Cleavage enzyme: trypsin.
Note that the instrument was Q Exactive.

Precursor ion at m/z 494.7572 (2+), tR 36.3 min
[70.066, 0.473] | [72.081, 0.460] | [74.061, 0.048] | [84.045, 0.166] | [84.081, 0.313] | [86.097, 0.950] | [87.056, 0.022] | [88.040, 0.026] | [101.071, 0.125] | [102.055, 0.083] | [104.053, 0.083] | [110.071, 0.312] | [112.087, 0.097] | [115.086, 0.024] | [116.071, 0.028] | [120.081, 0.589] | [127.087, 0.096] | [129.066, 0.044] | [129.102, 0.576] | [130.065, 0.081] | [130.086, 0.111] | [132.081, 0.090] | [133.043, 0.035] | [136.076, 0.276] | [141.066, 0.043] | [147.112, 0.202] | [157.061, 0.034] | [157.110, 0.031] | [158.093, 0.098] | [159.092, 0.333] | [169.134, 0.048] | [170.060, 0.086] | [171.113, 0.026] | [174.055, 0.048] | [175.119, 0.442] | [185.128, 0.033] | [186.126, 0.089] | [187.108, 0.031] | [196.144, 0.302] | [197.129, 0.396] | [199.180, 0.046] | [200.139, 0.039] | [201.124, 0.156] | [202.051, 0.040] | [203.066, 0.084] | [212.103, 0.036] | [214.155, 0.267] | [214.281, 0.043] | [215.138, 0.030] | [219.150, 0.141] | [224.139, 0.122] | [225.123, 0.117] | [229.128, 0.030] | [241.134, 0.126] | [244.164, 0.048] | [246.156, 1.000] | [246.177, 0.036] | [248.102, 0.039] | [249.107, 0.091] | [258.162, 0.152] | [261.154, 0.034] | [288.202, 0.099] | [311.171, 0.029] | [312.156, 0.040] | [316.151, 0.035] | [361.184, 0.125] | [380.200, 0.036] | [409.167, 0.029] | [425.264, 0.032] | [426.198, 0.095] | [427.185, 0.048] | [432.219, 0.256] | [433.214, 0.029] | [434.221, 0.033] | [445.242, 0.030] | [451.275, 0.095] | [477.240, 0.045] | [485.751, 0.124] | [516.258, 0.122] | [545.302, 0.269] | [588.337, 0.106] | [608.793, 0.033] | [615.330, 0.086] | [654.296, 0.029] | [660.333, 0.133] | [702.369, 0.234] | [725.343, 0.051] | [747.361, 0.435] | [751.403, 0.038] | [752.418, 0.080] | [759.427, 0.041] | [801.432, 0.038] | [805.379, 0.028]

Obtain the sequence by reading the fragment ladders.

Since the precursor at m/z 494.7572 has charge 2+, its neutral mass is 987.500 Da.

The y series is read from the C-terminus and starts from water plus a proton (19.018):
y1 175.119: +156.101 = R
y2 246.156: +71.037 = A
y3 361.184: +115.028 = D
y4 432.219: +71.035 = A
y5 545.302: +113.083 = L/I
y6 660.333: +115.031 = D
y7 747.361: +87.028 = S
Last y ion to MH+: 241.15 = a mass that would fit L/I + Q

What the steps support is {241.15}SDLADAR; they leave the rest open. I and L are not distinguished.

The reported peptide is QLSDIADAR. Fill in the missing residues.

241.15 Da is QL, whose residues add up to 241.143.
Calculated mass 987.499 Da; observed 987.500 Da.

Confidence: confident, 99%
Peak identities:
84.045: imm(Q-NH3)
86.097: imm(L/I)
88.040: imm(D)
101.071: a1
112.087: imm(R-NH3)
157.110: y1-H2O
158.093: y1-NH3
175.119: y1
214.155: a2
224.139: b2-H2O
225.123: b2-NH3
229.128: y2-NH3
246.156: y2
311.171: b3-H2O
312.156: b3-NH3
316.151: int. LSD
361.184: y3
426.198: b4-H2O
427.185: b4-NH3
432.219: y4
485.751: precursor-H2O++
545.302: y5
660.333: y6
725.343: b7-H2O
747.361: y7